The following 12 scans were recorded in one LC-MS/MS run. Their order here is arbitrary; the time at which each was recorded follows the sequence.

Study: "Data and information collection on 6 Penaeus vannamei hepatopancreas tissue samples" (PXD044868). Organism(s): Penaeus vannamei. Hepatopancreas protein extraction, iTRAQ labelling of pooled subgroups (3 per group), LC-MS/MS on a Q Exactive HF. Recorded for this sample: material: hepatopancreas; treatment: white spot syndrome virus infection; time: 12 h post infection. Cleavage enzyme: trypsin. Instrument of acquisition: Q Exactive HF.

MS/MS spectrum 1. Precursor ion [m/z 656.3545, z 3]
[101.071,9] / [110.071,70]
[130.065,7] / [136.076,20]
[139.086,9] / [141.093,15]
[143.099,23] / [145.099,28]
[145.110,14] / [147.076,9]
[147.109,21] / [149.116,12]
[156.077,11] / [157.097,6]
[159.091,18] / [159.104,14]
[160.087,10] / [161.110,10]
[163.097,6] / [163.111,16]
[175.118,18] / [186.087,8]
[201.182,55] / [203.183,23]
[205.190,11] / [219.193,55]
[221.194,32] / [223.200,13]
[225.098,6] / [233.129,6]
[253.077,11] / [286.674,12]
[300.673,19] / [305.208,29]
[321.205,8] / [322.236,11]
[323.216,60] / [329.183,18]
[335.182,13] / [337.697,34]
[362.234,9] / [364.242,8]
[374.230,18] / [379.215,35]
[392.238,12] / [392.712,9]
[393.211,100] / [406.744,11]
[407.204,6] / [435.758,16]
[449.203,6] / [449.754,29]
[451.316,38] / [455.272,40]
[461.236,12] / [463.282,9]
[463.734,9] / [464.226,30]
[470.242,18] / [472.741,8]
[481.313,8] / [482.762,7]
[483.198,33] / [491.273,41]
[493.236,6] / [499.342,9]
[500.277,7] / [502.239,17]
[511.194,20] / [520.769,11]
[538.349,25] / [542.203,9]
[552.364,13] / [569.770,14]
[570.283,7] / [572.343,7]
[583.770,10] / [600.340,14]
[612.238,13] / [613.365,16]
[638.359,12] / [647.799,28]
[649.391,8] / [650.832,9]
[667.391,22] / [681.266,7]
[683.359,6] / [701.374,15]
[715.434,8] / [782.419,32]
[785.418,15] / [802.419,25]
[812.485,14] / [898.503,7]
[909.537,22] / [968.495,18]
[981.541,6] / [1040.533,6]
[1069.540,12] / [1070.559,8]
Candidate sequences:
* [iTRAQ8plex]-GTHGQLTWDESK[iTRAQ8plex]: 99%
Identified fragments: 451.316 y1 | 538.349 y2 | 667.391 y3 | 782.419 y4 | 968.495 y5 | 1069.540 y6 | 362.234 b1 | 463.282 b2 | 600.340 b3 | 300.673 b3++ | 329.183 b4++ | 785.418 b5 | 393.211 b5++ | 898.503 b6 | 449.754 b6++ | 500.277 b7++ | 650.832 b9++ | 981.541 b7-H2O | 491.273 b7-H2O++ | 572.343 a3 | 101.071 imm Q | 110.071 imm H | 159.091 imm W
Elution time: 28.4 minutes

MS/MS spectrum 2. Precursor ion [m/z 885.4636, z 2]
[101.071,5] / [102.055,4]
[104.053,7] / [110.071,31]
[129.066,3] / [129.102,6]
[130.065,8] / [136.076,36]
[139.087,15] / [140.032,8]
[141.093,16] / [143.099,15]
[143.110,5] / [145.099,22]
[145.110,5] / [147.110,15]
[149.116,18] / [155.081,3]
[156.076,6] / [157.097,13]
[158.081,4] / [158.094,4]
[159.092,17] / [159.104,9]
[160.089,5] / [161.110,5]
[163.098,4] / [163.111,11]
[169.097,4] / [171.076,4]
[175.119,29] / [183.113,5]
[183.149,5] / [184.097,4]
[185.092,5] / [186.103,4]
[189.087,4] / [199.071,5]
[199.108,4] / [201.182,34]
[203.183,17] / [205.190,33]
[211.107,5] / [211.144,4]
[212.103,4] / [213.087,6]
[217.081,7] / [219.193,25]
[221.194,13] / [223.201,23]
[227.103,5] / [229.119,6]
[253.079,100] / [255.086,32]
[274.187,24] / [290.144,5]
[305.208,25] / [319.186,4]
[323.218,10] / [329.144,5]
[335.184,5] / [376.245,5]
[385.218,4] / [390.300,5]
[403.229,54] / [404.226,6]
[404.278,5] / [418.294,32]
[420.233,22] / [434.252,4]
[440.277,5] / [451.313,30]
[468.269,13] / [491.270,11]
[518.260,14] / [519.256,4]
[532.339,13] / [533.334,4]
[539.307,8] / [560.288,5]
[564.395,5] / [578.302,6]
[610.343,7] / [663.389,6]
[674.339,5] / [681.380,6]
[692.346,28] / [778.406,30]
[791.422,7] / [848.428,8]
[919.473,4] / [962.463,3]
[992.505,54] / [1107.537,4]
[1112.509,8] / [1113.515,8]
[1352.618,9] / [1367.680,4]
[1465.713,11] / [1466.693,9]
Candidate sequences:
* [iTRAQ8plex]-INMDPLTYN[Deamidated]EVR: 90%
Identified fragments: 175.119 y1 | 274.187 y2 | 403.229 y3 | 518.260 y4 | 992.505 y8 | 1107.537 y9 | 1352.618 y11 | 418.294 b1 | 532.339 b2 | 778.406 b4 | 1367.680 b9 | 158.094 y1-NH3 | 385.218 y3-H2O | 390.300 a1 | 102.055 imm E | 104.053 imm M | 136.076 imm Y
Elution time: 45.3 minutes

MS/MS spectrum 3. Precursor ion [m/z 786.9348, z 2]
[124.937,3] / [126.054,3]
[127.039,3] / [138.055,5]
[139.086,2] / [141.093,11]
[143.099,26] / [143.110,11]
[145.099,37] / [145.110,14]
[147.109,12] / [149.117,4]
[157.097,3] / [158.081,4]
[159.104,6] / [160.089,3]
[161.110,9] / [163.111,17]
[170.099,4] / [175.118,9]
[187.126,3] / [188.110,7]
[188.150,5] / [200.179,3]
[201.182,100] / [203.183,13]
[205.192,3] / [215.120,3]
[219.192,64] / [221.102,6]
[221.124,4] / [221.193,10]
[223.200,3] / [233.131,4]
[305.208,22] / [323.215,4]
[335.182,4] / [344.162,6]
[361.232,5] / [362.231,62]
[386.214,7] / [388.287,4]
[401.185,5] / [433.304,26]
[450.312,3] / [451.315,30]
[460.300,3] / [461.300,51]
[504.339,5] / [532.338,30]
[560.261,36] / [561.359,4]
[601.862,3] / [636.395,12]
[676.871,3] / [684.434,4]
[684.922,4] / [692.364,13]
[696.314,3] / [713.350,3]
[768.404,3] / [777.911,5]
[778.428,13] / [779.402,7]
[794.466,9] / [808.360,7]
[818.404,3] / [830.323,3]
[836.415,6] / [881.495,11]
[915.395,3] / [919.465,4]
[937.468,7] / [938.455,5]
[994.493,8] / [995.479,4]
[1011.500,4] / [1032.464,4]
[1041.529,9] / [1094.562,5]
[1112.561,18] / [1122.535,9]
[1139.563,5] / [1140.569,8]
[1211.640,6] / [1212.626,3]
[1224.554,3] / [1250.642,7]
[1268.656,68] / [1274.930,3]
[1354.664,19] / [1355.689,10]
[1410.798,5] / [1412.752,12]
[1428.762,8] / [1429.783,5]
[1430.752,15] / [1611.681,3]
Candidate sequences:
* [iTRAQ8plex]-GVAC[Carbamidomethyl]SGTGQK[iTRAQ8plex]: 99%
Identified fragments: 451.315 y1 | 636.395 y3 | 794.466 y5 | 881.495 y6 | 1041.529 y7 | 1112.561 y8 | 1211.640 y9 | 362.231 b1 | 461.300 b2 | 532.338 b3 | 692.364 b4 | 779.402 b5 | 836.415 b6 | 937.468 b7 | 994.493 b8 | 1122.535 b9 | 1094.562 y8-H2O | 818.404 b6-H2O | 919.465 b7-H2O | 433.304 a2 | 504.339 a3 | 778.428 prec-NH3++
Elution time: 18.2 minutes

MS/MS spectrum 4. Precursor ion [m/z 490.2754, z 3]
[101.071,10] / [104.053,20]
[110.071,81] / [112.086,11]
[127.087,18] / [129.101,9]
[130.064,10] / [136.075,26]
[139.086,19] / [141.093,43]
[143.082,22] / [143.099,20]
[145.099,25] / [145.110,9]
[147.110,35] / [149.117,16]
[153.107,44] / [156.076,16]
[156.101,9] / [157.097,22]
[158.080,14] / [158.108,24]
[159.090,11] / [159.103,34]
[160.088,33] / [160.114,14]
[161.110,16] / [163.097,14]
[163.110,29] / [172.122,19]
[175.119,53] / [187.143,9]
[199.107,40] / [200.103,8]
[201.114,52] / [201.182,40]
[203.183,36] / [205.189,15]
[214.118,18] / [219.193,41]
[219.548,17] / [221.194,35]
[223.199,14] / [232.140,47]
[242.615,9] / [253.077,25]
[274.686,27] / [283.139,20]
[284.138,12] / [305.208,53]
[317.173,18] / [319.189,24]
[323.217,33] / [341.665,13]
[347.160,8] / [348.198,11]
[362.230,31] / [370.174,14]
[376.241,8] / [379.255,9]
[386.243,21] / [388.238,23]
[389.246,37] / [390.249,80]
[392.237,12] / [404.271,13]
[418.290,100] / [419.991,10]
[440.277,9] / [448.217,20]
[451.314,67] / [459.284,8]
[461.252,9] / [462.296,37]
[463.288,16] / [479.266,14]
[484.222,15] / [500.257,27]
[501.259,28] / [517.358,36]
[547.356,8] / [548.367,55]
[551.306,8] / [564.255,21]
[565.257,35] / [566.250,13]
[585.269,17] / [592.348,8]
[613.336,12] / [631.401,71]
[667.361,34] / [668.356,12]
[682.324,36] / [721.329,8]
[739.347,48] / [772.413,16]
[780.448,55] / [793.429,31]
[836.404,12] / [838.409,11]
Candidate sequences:
* [iTRAQ8plex]-LVNVGPTHDGR: 99%
Identified fragments: 175.119 y1 | 232.140 y2 | 347.160 y3 | 484.222 y4 | 242.615 y4++ | 585.269 y5 | 682.324 y6 | 341.665 y6++ | 739.347 y7 | 370.174 y7++ | 838.409 y8 | 418.290 b1 | 517.358 b2 | 631.401 b3 | 284.138 y5-H2O++ | 721.329 y7-H2O | 110.071 imm H | 112.086 imm R-NH3 | 305.208 whole tag
Elution time: 26.9 minutes

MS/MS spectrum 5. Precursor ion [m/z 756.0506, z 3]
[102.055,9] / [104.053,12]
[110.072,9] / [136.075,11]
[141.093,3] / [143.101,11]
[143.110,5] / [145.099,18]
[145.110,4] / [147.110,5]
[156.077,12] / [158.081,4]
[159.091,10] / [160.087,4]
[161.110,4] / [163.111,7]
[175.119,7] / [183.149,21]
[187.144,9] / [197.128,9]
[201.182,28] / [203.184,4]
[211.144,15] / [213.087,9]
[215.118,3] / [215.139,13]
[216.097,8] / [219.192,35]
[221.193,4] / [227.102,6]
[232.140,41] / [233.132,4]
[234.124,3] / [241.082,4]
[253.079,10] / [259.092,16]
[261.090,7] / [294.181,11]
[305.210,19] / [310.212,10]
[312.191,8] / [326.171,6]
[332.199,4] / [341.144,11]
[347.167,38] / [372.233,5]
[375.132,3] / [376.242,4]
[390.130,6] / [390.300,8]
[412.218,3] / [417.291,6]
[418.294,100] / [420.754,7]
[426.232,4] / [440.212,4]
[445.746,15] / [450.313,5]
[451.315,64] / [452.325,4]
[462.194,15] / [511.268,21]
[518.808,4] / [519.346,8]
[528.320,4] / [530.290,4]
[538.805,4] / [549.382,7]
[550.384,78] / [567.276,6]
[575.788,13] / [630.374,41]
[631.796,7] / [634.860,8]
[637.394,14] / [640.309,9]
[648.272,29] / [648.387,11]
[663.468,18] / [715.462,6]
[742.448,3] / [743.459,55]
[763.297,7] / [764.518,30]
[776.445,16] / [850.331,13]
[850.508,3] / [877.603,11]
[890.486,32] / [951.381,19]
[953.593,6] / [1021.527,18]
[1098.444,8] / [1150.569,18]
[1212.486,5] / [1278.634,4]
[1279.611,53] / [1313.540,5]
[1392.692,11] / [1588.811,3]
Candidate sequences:
* [iTRAQ8plex]-LPDLPITNFTSDWN[Deamidated]DGR: 99%
Identified fragments: 175.119 y1 | 232.140 y2 | 347.167 y3 | 462.194 y4 | 648.272 y5 | 763.297 y6 | 850.331 y7 | 951.381 y8 | 1098.444 y9 | 1212.486 y10 | 1313.540 y11 | 418.294 b1 | 630.374 b3 | 743.459 b4 | 953.593 b6 | 390.300 a1 | 715.462 a4 | 294.181 int(PIT-H2O) | 312.191 int(PIT) | 326.171 int(PDL) | 426.232 int(PITN) | 159.091 imm W | 305.210 whole tag
Elution time: 55.2 minutes

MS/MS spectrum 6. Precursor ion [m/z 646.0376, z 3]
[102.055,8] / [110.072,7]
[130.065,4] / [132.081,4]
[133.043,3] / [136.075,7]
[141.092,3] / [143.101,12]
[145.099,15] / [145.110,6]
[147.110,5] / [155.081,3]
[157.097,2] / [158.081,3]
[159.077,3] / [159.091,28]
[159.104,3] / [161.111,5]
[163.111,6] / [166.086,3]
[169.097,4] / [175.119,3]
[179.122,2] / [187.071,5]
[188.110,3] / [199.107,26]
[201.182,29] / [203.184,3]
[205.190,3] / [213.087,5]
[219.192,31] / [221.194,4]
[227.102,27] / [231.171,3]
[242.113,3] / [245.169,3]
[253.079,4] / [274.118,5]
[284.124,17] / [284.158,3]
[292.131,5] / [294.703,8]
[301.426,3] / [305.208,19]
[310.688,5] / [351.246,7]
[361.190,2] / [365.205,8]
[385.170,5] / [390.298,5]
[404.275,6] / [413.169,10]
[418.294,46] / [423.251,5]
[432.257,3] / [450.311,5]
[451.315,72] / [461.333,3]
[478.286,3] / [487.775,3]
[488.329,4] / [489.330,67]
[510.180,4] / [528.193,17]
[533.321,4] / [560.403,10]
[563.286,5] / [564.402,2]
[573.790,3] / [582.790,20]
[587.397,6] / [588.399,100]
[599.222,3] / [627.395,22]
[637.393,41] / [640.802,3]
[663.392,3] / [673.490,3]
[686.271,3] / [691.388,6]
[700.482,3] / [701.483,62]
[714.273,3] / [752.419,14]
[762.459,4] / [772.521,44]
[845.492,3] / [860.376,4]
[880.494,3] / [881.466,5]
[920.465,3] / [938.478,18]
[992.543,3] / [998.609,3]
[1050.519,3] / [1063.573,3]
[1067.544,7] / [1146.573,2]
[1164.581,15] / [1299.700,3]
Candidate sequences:
* [iTRAQ8plex]-IAVLAPEGEDWK[iTRAQ8plex]: 99%
Identified fragments: 451.315 y1 | 637.393 y2 | 752.419 y3 | 881.466 y4 | 938.478 y5 | 1164.581 y7 | 582.790 y7++ | 418.294 b1 | 489.330 b2 | 588.399 b3 | 701.483 b4 | 772.521 b5 | 998.609 b7 | 1299.700 b10 | 310.688 y2-NH3++ | 920.465 y5-H2O | 1146.573 y7-H2O | 573.790 y7-H2O++ | 390.298 a1 | 461.333 a2 | 560.403 a3 | 673.490 a4 | 159.077 int(EG-CO) | 169.097 int(AP) | 187.071 int(EG) | 199.107 int(PE-CO) | 227.102 int(PE) | 284.124 int(PEG) | 528.193 int(PEGED) | 714.273 int(PEGEDW) | 102.055 imm E | 159.091 imm W | 305.208 whole tag
Elution time: 48.5 minutes

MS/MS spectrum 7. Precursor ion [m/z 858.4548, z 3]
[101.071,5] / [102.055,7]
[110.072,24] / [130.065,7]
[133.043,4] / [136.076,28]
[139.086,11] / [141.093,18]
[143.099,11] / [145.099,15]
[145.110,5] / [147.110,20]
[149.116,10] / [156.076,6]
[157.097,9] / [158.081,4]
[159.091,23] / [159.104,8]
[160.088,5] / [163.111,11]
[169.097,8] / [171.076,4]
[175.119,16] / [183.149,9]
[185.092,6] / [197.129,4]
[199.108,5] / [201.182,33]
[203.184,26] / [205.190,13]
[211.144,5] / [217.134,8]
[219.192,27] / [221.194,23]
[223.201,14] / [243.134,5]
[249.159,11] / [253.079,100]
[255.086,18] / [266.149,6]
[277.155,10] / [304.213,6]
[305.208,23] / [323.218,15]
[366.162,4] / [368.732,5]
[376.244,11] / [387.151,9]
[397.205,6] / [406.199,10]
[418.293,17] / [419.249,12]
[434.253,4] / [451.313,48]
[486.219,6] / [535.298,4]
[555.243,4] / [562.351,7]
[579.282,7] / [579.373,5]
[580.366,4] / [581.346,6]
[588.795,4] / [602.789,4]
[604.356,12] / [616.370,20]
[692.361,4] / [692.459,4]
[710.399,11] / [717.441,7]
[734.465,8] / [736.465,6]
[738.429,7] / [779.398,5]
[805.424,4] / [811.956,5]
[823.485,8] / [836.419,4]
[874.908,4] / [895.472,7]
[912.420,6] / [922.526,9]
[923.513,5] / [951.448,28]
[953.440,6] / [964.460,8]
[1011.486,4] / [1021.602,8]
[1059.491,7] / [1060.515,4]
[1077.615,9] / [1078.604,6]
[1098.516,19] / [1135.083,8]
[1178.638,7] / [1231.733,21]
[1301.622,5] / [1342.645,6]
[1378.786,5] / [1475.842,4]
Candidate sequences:
* [iTRAQ8plex]-NC[Carbamidomethyl]LSGDFPFPIVADEK[iTRAQ8plex]R: 99%
Identified fragments: 175.119 y1 | 304.213 y2++ | 736.465 y3 | 368.732 y3++ | 922.526 y5 | 1021.602 y6 | 1231.733 y8 | 616.370 y8++ | 1378.786 y9 | 1475.842 y10 | 738.429 y10++ | 811.956 y11++ | 419.249 b1 | 579.282 b2 | 692.361 b3 | 779.398 b4 | 836.419 b5 | 951.448 b6 | 1098.516 b7 | 1342.645 b9 | 102.055 imm E | 133.043 imm C(cam)
Elution time: 48.9 minutes

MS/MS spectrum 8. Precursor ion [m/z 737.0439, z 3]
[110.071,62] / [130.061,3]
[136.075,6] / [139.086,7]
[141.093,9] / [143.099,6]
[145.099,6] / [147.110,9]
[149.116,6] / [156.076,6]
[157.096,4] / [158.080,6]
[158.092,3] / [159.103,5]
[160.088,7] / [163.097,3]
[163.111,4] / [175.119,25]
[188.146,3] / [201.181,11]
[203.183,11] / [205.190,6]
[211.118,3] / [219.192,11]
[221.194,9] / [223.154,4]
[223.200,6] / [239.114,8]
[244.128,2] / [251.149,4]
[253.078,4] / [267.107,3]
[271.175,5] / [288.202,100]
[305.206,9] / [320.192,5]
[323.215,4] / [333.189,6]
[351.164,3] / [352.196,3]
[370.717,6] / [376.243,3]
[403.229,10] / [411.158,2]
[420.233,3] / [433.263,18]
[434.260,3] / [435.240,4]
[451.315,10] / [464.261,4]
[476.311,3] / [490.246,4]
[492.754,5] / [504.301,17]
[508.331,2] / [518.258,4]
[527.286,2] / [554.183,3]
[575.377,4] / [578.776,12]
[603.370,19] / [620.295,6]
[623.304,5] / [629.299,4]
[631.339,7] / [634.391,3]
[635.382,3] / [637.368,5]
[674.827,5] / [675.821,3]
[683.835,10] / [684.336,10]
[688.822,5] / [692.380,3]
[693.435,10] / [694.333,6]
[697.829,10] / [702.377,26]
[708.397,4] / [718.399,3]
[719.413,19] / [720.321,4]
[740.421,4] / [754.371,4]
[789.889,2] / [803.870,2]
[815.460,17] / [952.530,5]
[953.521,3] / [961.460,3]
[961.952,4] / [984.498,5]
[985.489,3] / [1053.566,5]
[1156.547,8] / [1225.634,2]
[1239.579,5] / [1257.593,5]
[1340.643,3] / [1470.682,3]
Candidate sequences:
* [iTRAQ8plex]-QAVHEDGDTHIALDDIR: 99%
Identified fragments: 175.119 y1 | 288.202 y2 | 403.229 y3 | 518.258 y4 | 631.339 y5 | 702.377 y6 | 815.460 y7 | 952.530 y8 | 1053.566 y9 | 527.286 y9++ | 1225.634 y11 | 1340.643 y12 | 803.870 y14++ | 433.263 b1 | 504.301 b2 | 603.370 b3 | 740.421 b4 | 370.717 b4++ | 435.240 b5++ | 984.498 b6 | 492.754 b6++ | 1156.547 b8 | 578.776 b8++ | 1257.593 b9 | 629.299 b9++ | 697.829 b10++ | 754.371 b11++ | 789.889 b12++ | 961.460 b15++ | 158.092 y1-NH3 | 271.175 y2-NH3 | 1239.579 b9-H2O | 620.295 b9-H2O++ | 688.822 b10-H2O++ | 476.311 a2 | 575.377 a3 | 211.118 int(TH-CO) | 223.154 int(HI-CO) | 239.114 int(TH) | 251.149 int(HI) | 267.107 int(HE) | 352.196 int(THI) | 411.158 int(GDTH) | 110.071 imm H
Elution time: 31.8 minutes

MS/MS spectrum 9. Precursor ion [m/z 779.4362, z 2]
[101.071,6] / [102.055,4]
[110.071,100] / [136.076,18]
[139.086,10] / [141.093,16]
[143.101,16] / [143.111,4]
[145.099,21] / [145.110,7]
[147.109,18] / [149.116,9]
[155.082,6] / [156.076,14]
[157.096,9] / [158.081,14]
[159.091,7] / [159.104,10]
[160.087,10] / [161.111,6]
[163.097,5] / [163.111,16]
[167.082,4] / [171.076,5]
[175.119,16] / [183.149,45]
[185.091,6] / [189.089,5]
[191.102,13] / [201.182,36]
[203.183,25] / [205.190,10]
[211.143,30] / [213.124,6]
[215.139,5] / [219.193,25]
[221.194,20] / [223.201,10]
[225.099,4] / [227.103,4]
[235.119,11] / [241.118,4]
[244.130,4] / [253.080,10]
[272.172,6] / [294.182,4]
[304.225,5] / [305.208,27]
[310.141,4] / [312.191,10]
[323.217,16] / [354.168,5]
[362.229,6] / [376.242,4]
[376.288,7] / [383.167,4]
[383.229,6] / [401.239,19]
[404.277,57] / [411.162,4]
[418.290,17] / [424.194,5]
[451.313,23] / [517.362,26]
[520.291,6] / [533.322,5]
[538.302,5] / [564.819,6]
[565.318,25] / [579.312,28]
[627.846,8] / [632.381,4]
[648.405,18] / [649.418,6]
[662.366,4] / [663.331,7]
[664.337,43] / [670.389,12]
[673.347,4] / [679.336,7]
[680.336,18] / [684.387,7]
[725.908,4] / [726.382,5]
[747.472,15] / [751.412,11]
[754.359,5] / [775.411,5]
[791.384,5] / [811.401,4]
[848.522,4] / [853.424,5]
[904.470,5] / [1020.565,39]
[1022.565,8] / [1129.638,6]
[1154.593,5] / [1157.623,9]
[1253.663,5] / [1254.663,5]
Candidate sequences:
* [iTRAQ8plex]-VIMVTGDHPITA: 99%
Identified fragments: 191.102 y2 | 401.239 y4 | 538.302 y5 | 811.401 y8 | 1154.593 y11 | 404.277 b1 | 517.362 b2 | 648.405 b3 | 747.472 b4 | 848.522 b5 | 1020.565 b7 | 1157.623 b8 | 579.312 b8++ | 1254.663 b9 | 627.846 b9++ | 684.387 b10++ | 383.229 y4-H2O | 520.291 y5-H2O | 725.908 b11-H2O++ | 376.288 a1 | 1129.638 a8 | 294.182 int(PIT-H2O) | 312.191 int(PIT) | 411.162 int(TGDH) | 110.071 imm H
Elution time: 42.5 minutes

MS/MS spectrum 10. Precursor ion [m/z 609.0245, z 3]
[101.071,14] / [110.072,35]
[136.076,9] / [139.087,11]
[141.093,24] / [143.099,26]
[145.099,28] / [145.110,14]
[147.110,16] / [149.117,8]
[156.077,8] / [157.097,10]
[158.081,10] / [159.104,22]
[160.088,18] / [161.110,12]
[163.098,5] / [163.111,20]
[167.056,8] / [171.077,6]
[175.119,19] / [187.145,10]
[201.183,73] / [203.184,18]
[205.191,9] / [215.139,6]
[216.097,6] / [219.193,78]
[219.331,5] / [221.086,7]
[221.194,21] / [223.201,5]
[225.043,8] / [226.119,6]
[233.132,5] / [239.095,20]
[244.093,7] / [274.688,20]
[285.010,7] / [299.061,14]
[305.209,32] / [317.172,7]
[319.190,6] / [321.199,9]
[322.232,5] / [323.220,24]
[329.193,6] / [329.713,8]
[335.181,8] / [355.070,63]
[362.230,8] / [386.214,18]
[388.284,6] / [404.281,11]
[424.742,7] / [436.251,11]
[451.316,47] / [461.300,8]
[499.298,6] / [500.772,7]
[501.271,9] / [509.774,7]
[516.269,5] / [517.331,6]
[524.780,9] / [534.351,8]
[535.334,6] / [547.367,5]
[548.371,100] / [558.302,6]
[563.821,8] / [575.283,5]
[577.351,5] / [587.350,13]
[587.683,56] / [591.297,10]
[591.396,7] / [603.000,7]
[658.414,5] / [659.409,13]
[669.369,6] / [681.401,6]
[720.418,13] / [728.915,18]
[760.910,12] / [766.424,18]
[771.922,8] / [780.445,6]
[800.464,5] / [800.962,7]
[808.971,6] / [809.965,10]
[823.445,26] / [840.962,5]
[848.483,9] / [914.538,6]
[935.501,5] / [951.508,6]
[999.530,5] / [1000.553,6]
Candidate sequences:
* TK[iTRAQ8plex]ADQSTLQPK[iTRAQ8plex]: 99%
Identified fragments: 451.316 y1 | 548.371 y2 | 274.688 y2++ | 534.351 b2 | 720.418 b4 | 848.483 b5 | 424.742 b5++ | 935.501 b6 | 658.414 y3-H2O | 659.409 y3-NH3 | 517.331 b2-NH3 | 509.774 b7-H2O++ | 101.071 imm Q | 305.209 whole tag
Elution time: 19.9 minutes

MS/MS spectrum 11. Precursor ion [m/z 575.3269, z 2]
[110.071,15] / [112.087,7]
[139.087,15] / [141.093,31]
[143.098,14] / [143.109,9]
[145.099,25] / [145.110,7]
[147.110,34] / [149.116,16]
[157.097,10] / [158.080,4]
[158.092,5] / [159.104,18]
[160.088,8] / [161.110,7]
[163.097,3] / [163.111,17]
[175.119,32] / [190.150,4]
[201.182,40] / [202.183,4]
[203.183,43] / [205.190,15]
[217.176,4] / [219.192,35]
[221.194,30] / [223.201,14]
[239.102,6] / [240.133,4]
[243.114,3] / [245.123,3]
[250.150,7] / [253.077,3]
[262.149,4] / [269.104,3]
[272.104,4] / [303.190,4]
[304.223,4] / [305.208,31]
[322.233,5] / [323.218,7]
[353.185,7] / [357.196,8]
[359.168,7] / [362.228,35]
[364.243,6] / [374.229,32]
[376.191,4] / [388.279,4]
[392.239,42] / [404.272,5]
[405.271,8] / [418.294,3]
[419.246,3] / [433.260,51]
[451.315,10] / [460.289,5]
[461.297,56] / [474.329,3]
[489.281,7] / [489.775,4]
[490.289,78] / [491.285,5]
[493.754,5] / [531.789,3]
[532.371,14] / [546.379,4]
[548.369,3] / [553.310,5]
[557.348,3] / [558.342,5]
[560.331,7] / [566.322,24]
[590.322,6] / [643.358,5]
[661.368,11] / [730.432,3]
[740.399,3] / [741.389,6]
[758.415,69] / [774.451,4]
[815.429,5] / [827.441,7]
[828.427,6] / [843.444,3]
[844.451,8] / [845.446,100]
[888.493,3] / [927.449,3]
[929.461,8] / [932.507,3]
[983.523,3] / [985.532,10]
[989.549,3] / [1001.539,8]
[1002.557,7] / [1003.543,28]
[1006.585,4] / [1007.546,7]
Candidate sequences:
* [iTRAQ8plex]-SPATLNSR: 99%
Identified fragments: 175.119 y1 | 262.149 y2 | 376.191 y3 | 489.281 y4 | 590.322 y5 | 661.368 y6 | 758.415 y7 | 392.239 b1 | 560.331 b3 | 774.451 b5 | 888.493 b6 | 158.092 y1-NH3 | 245.123 y2-NH3 | 359.168 y3-NH3 | 643.358 y6-H2O | 740.399 y7-H2O | 741.389 y7-NH3 | 364.243 a1 | 461.297 a2 | 566.322 prec-H2O++ | 112.087 imm R-NH3 | 305.208 whole tag
Elution time: 19.2 minutes

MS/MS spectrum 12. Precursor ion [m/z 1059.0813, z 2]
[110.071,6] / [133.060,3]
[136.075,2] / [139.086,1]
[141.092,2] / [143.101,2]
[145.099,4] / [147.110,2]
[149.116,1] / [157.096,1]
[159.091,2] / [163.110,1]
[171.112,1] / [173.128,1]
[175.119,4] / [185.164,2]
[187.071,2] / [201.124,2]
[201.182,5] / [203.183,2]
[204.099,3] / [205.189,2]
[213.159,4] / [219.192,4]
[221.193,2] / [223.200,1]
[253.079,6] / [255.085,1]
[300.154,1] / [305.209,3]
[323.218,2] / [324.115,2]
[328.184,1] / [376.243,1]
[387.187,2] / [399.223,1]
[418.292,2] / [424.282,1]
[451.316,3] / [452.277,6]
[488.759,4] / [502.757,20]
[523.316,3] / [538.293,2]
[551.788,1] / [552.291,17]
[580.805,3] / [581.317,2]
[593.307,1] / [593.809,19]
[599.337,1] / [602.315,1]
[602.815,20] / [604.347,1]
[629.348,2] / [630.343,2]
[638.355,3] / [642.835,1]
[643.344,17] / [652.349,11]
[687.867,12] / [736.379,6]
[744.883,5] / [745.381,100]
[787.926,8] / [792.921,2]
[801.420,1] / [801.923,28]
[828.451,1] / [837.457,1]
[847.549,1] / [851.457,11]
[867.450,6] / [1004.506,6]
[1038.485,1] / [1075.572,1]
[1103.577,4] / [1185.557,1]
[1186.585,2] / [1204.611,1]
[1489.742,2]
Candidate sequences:
* [iTRAQ8plex]-FAAGTDHVTVADLVLVAN: 99%
Identified fragments: 133.060 y1 | 204.099 y2 | 452.277 b1 | 523.316 b2 | 867.450 b6 | 1004.506 b7 | 1103.577 b8 | 1204.611 b9 | 602.815 b9++ | 652.349 b10++ | 687.867 b11++ | 1489.742 b12 | 745.381 b12++ | 801.923 b13++ | 851.457 b14++ | 187.071 y2-NH3 | 399.223 y4-NH3 | 593.809 b9-H2O++ | 643.344 b10-H2O++ | 736.379 b12-H2O++ | 792.921 b13-H2O++ | 424.282 a1 | 171.112 int(VA) | 173.128 int(VT-CO) | 185.164 int(LV-CO) | 201.124 int(VT) | 213.159 int(LV) | 300.154 int(ADL) | 328.184 int(DLV) | 387.187 int(TVAD) | 110.071 imm H | 305.209 whole tag
Elution time: 54.1 minutes